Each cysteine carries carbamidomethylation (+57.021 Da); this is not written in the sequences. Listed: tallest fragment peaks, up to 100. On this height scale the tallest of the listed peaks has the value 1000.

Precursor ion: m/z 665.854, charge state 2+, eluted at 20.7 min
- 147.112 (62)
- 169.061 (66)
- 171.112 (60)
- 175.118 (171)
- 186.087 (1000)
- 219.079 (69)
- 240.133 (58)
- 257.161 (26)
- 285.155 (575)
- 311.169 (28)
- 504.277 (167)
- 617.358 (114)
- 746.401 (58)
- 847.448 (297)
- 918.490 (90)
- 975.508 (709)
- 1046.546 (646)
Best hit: ANVAGATELGTQAK (0.99)
PTMs: none
Explained intensity: 92%
Cleavages seen: 9 of 13
Observed mass: 1329.693 Da
Stretches of unproven order: A1-N2, G10-A13
Marked peaks:
b2 186.087
y10 975.508
y11 1046.546
b3 285.155
y8 847.448
y5 504.277
y6 617.358
y9 918.490
b2-NH3 169.061
y1 147.112
int. VA 171.112
y7 746.401
a3 257.161

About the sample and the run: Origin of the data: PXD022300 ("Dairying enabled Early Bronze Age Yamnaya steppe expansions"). Recorded for this sample: organism: Homo sapiens; material: dental calculus (ancient). Digest: trypsin. The experiment used Q Exactive HF as its mass spectrometer.